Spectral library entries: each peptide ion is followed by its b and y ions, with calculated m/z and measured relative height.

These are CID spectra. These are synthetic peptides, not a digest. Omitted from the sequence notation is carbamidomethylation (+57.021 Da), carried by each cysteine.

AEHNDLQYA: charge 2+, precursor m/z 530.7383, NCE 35
(253.118,470) [y_2]
(381.177,50) [y_3]
(404.683,50) [b_7++]
(430.698,40) [y_7++]
(486.215,999) [b_8++]
(494.261,10) [y_4]
(495.220,20) [y_8++]
(567.216,20) [b_5]
(680.300,100) [b_6]
(808.358,819) [b_7]
(971.422,20) [b_8]

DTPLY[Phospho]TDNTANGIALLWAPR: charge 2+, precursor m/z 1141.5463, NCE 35
(343.209,190) [y_3]
(529.288,500) [y_4]
(555.825,40) [y_10++]
(642.372,619) [y_5]
(670.248,110) [b_5]
(698.888,20) [y_13++]
(755.456,310) [y_6]
(756.402,120) [y_14++]
(771.296,40) [b_6]
(806.926,20) [y_15++]
(826.493,829) [y_7]
(886.323,90) [b_7]
(928.441,20) [y_16++]
(939.577,210) [y_8]
(996.599,529) [y_9]
(1000.366,90) [b_8]
(1033.509,999) [y_18++]
(1084.033,599) [y_19++]
(1101.414,819) [b_9]
(1110.642,699) [y_10]
(1172.451,60) [b_10]
(1181.679,200) [y_11]
(1282.727,190) [y_12]
(1286.494,300) [b_11]
(1343.515,100) [b_12]
(1396.770,130) [y_13]
(1456.599,150) [b_13]
(1511.797,100) [y_14]
(1527.636,150) [b_14]
(1612.844,290) [y_15]
(1640.720,190) [b_15]
(1753.804,330) [b_16]
(1855.874,60) [y_16]
(1939.884,490) [b_17]

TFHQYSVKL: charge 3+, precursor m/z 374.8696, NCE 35
(132.102,50) [y_1]
(223.652,30) [y_4++]
(249.123,80) [b_2]
(257.624,60) [b_4++]
(260.197,100) [y_2]
(305.184,60) [y_5++]
(339.156,140) [b_5++]
(359.265,260) [y_3]
(369.213,480) [y_6++]
(382.672,20) [b_6++]
(386.182,120) [b_3]
(432.206,10) [b_7++]
(437.743,969) [y_7++]
(446.297,450) [y_4]
(496.253,100) [b_8++]
(511.277,999) [y_8++]
(514.241,30) [b_4]
(609.361,70) [y_5]
(677.304,20) [b_5]
(737.419,30) [y_6]
(863.405,40) [b_7]

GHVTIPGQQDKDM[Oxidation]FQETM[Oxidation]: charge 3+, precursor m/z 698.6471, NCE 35
(267.101,140) [y_2]
(294.156,40) [b_3]
(395.204,30) [b_4]
(396.144,80) [y_3]
(459.743,30) [b_9++]
(508.288,250) [b_5]
(517.257,30) [b_10++]
(524.202,90) [y_4]
(531.218,40) [y_8++]
(581.304,60) [b_11++]
(588.731,40) [y_9++]
(605.341,120) [b_6]
(638.818,130) [b_12++]
(652.760,160) [y_10++]
(662.362,110) [b_7]
(671.271,350) [y_5]
(712.335,160) [b_13++]
(716.790,40) [y_11++]
(745.300,30) [y_12++]
(785.870,430) [b_14++]
(790.421,70) [b_8]
(793.827,100) [y_13++]
(818.306,70) [y_6]
(849.899,679) [b_15++]
(900.893,50) [y_15++]
(914.420,999) [b_16++]
(918.479,50) [b_9]
(933.333,120) [y_7]
(950.427,30) [y_16++]
(964.944,959) [b_17++]
(1033.506,30) [b_10]
(1061.428,20) [y_8]
(1176.455,20) [y_9]